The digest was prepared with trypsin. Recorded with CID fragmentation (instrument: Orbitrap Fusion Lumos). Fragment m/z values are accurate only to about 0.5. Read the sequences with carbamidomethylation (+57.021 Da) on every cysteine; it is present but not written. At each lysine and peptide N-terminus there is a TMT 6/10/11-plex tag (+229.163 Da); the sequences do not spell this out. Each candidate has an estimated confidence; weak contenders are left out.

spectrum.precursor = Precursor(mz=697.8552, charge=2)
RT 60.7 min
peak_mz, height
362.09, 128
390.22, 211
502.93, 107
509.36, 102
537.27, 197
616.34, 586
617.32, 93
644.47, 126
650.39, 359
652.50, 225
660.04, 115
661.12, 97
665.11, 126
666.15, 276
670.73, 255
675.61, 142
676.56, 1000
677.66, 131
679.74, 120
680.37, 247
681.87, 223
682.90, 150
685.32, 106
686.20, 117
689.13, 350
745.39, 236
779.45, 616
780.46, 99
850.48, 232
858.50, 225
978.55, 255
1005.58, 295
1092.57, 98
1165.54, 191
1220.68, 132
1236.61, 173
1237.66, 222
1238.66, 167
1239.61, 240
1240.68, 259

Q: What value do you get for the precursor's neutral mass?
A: From (m/z − 1.00728) × 2 we get 1393.696 Da.

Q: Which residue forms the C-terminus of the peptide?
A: R, arginine.

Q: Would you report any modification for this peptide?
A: None to report.

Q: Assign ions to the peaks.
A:
m/z 390.22: b1
m/z 509.36: a2
m/z 537.27: b2
m/z 616.34: y5
m/z 617.32: y5 M+1
m/z 650.39: b3
m/z 689.13: p-18^2+
m/z 745.39: y6
m/z 779.45: b4
m/z 780.46: b4 M+1
m/z 850.48: b5
m/z 858.50: y7
m/z 978.55: b6
m/z 1005.58: y8
m/z 1092.57: b7
m/z 1220.68: b8

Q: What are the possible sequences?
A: CFIEAQNQR
Confidence in the match: very high, 99%

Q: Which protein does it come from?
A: Tumor necrosis factor alpha-induced protein 3 (Tnfaip3, Q60769), residues 662 to 670.

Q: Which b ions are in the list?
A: b1, b2, b3, b4, b5, b6, b7 and b8.

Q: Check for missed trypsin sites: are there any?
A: No missed sites.

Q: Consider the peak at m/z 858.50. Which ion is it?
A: At m/z 858.50: y7, corresponding to the last 7 residues (IEAQNQR), charge 1+.